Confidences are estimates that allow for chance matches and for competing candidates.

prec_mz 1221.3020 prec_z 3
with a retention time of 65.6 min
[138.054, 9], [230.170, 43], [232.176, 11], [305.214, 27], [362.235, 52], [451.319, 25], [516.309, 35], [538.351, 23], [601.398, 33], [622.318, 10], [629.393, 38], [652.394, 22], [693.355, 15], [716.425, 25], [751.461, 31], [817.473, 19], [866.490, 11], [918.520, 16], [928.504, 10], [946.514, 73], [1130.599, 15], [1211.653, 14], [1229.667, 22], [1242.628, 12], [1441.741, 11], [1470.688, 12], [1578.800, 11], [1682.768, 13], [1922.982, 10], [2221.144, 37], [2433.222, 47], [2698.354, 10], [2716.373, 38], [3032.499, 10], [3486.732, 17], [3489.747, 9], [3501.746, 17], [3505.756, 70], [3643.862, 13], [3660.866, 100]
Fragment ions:
451.319: y1 +K[TMTpro]
538.351: y2 +S
652.394: y3 +N
751.461: y4 +V
866.490: y5 +D
1578.800: y13
1922.982: y16 +STR
2221.144: y19 +AQV
2433.222: y21 +PD
2716.373: y24 +PSV
362.235: b1 +[TMTpro]-G
516.309: b3 +PG
629.393: b4 +L
716.425: b5 +S
817.473: b6 +T
946.514: b7 +E
1130.599: b9 +PS
1229.667: b10 +V
1441.741: b12 +PD
2698.354: y24-H2O
928.504: b7-H2O
1211.653: b10-H2O
601.398: a4
918.520: a7
305.214: intact tag
Call: [TMTpro]-GPGLSTEPSVPDAQVSTRPSQSAGNADVNSK[TMTpro] (very high)
PTMs: a TMTpro tag on the N-terminus and a TMTpro tag on K31
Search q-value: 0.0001
From protein: 28S rRNA (cytosine-C(5))-methyltransferase (Nop2, Q922K7)
Location: 641-671
Observed mass: 3660.884 Da

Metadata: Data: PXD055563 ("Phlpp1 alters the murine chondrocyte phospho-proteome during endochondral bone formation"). Organism of origin: Mus musculus. Experimental condition: material: chondrocytes; extract: total protein (unenriched); fraction: 10. Digest: trypsin. Acquisition was done on Orbitrap Fusion Lumos.